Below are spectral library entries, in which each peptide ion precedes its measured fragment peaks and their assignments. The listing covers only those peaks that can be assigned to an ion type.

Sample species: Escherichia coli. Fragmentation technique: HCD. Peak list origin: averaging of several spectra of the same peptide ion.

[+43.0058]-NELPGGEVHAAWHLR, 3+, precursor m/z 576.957
102.055 6 E immonium
110.072 18 H immonium
115.050 22 int. GG
155.081 9 int. PG
158.056 30 b1+
158.092 5 y1-NH3+
175.119 47 y1+
212.103 6 int. PGG
226.082 7 int. GGE-H2O
244.092 19 int. GGE
259.104 6 a2+
270.071 20 b2-NH3+
271.177 12 y2-NH3+
287.098 60 b2+
288.203 13 y2+
341.145 20 int. PGGE
440.214 7 int. PGGEV
443.895 11 y12+++
445.738 9 y7++
588.303 10 y10++
611.346 8 y4+
616.818 13 y11++
656.834 7 y12-NH3++
665.343 100 y12++
682.374 16 y5+
721.886 6 y13++
753.415 26 y6+
890.473 36 y7+
989.537 7 y8+
How sure: secure

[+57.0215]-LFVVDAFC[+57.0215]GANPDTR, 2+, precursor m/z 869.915
120.082 22 F immonium
143.119 78 a1+
158.094 3 y1-NH3+
171.114 8 b1+
175.120 10 y1+
186.089 3 int. AN
213.088 2 int. PD
276.169 57 y2+
286.143 3 int. VDA
290.189 100 a2+
314.175 3 int. VVD
318.184 80 b2+
334.142 2 int. DAF
385.211 2 int. VVDA
391.199 3 y3+
417.253 39 b3+
471.224 5 y4-NH3+
488.250 17 y4+
516.320 4 b4+
585.262 2 y5-NH3+
602.298 8 y5+
631.349 12 b5+
673.326 4 y6+
702.384 6 b6+
730.349 15 y7+
1037.457 17 y9+
1108.491 21 y10+
1223.521 25 y11+
1322.588 25 y12+
1421.658 20 y13+
How sure: secure

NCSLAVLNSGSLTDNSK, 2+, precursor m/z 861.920
129.103 40 y1-H2O+
147.113 11 y1+
157.133 10 int. LA-CO
185.128 11 int. LA
200.139 31 int. LN-CO
201.123 28 int. SL
218.060 68 b2+
228.135 11 int. LN
234.146 18 y2+
287.081 95 b3-H2O+
305.092 31 b3+
348.188 45 y3+
375.170 12 int. CSLA
400.166 58 b4-H2O+
418.175 27 b4+
461.219 13 a5+
463.214 34 y4+
471.202 12 b5-H2O+
472.192 24 b5-NH3+
489.211 52 b5+
547.231 10 y5-NH3+
564.262 56 y5+
588.279 21 b6+
677.346 30 y6+
764.374 19 y7+
821.399 32 y8+
908.429 47 y9+
1005.456 23 y10-NH3+
1022.473 86 y10+
1117.550 10 y11-H2O+
1135.557 100 y11+
1216.625 11 y12-H2O+
1217.618 12 y12-H2O+ M+1
1234.635 44 y12+
How sure: secure

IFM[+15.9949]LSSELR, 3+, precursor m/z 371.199
120.081 87 F immonium
175.119 54 y1+
233.165 100 a2+
261.159 92 b2+
288.202 22 y2+
504.278 8 y4+
591.309 91 y5+
704.393 92 y6+
How sure: secure

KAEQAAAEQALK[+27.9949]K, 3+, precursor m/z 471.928
101.071 23 Q immonium
102.055 24 E immonium
129.102 100 y1-H2O+
130.086 24 y1-NH3+
147.113 40 y1+
299.686 12 y5-NH3++
303.213 9 y2+
363.715 8 y6-H2O++
408.238 6 y7++
416.299 17 y3+
457.240 8 b4+
466.256 19 p-NH3+++
487.334 34 y4+
528.276 17 b5+
534.794 7 y10-NH3++
598.370 8 y5-NH3+
599.311 21 b6+
615.393 27 y5+
643.347 15 y12++
670.350 17 b7+
744.434 16 y6+
815.471 19 y7+
886.510 11 y8+
957.546 8 y9+
How sure: secure